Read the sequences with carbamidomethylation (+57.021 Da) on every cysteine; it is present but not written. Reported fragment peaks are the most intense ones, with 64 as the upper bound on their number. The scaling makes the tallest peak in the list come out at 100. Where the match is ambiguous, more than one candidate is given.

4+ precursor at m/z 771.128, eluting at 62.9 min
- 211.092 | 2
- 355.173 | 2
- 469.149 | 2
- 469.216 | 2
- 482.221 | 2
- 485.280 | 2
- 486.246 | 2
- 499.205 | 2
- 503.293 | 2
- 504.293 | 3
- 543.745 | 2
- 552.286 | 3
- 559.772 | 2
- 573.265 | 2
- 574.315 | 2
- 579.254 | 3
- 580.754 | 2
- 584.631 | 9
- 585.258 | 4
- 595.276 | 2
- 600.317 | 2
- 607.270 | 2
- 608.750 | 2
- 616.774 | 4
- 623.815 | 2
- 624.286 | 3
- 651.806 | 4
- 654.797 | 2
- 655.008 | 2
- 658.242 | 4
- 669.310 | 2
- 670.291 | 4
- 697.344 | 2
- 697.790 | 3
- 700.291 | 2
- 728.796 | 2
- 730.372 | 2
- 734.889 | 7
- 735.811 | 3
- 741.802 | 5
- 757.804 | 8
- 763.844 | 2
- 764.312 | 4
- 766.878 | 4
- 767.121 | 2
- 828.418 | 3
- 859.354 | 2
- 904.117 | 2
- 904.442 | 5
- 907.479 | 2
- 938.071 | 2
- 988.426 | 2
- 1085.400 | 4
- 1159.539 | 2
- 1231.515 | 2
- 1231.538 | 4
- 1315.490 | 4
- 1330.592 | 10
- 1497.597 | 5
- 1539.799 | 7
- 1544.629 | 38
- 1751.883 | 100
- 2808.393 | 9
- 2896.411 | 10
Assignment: WSVSGDREDAAGVPDAPSHFQHTAGLVFK
Confidence in the match: very likely, 90%
PTMs: none
Elemental formula: C137H201N39O43
Matched intensity: 48%
Source protein: Cell envelope biogenesis protein OmpA (BKM63_04650, A0A1J7CPQ2)
Residues: 187-215
Organism: Flavobacterium johnsoniae
Precursor neutral mass: 3080.483 Da
Order taken from the database: W1-S2, V3-G12, P17-H19, F20-K29
Fragment ions:
ion	m/z
b(3)-H2O	355.173
int(PSHF)	469.216
y(15)^3	552.286
y(10)^2	574.315
b(11)-NH3^2	579.254
y(16)^3	584.631
b(12)-H2O^2	607.270
y(13)^2	734.889
p-NH3^4	766.878
b(12)	1231.538
b(13)	1330.592
y(14)	1539.799
y(16)	1751.883
y(27)	2808.393

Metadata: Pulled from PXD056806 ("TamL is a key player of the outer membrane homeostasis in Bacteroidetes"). Source species: Flavobacterium johnsoniae. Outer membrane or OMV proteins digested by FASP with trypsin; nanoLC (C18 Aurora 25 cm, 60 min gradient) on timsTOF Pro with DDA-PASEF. Recorded for this sample: medium: CYE medium. The peptides come from proteins digested with trypsin. Data were collected on timsTOF Pro.